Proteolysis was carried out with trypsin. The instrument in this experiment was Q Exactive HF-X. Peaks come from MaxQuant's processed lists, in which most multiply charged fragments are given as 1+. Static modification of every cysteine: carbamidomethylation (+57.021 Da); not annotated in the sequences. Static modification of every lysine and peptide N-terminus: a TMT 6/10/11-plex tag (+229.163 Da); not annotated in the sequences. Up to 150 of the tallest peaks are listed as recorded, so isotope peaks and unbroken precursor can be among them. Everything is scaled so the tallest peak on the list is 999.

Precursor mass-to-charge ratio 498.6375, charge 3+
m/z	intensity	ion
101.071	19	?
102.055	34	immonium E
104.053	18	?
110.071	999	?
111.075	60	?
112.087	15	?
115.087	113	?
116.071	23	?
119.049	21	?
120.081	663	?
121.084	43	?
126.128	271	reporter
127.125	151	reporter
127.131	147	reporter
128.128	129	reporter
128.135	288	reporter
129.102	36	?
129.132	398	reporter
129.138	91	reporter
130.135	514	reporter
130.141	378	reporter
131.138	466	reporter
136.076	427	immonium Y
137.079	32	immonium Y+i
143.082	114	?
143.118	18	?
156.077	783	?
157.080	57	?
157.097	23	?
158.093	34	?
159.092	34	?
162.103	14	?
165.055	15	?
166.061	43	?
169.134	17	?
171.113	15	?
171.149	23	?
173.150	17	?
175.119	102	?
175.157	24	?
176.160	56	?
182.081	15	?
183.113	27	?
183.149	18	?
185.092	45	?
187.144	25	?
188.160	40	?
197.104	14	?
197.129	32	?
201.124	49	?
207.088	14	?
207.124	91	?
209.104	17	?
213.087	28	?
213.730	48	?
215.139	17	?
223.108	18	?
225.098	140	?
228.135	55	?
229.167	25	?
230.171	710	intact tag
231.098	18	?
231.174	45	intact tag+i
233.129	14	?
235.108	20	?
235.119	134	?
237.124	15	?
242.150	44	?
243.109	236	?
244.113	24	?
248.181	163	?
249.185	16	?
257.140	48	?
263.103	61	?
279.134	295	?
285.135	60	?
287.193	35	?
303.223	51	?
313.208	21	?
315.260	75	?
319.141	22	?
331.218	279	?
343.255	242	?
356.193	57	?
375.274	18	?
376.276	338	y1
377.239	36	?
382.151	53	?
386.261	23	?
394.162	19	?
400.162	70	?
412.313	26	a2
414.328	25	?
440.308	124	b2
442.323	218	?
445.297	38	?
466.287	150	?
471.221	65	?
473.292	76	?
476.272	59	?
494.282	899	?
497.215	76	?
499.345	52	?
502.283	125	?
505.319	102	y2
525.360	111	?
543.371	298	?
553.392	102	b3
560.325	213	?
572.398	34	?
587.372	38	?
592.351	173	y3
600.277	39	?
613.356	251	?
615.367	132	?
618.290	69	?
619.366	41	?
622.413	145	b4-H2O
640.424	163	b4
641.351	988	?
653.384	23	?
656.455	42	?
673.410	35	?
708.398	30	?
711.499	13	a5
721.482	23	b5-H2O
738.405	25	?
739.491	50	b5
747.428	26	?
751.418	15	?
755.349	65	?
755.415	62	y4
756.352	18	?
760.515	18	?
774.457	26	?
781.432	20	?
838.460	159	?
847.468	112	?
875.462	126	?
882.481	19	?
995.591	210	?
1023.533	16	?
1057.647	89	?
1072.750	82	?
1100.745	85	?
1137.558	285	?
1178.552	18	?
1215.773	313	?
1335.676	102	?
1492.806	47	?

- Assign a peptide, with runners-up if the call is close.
  1. PLISVYSEK, fairly confident

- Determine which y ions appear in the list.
  y1, y2, y3 and y4.

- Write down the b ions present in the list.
  b2, b3, b4 and b5.

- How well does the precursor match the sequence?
  Theory gives m/z 498.6375; the error is then 0.0 ppm.